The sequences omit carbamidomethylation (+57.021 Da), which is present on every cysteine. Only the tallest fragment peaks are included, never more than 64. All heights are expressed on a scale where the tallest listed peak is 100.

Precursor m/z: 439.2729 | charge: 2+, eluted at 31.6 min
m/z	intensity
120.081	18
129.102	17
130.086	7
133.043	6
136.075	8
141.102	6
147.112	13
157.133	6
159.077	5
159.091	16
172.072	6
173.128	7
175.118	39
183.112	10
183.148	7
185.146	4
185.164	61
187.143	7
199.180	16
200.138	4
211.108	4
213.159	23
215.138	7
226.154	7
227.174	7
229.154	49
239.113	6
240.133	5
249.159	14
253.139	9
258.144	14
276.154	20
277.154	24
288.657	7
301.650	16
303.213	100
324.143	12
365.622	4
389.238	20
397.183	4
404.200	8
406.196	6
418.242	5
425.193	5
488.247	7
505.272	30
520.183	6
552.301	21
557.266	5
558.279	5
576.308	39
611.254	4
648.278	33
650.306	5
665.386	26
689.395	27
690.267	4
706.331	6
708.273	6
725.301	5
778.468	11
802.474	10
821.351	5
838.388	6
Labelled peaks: y1 147.11 | y2 276.15 | y3 389.24 | y4 552.30 | y5 665.39 | y6 778.47 | b2 213.16 | y1-H2O 129.10 | y1-NH3 130.09 | y2-H2O 258.14 | a2 185.16 | internal YIE 406.20 | immonium Y 136.08
Call: VLIYIEK [secure]
PTMs: none; Molecular formula: C43H72N8O11; Matched intensity: 27%; Bond coverage: 6 of 6; Protein: Pregnancy zone protein (Pzp, Q61838); Position in protein: 1434-1440; Protein's organism: Mus musculus; Residues the ladder does not order: none

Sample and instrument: The sample was sourced from Mus musculus. Sample conditions: material: prostate tissue small extracellular vesicles; extract: ultracentrifugation with iodixanol density cushion. For digestion, trypsin was used. Instrument: Q Exactive HF (fragmentation by HCD).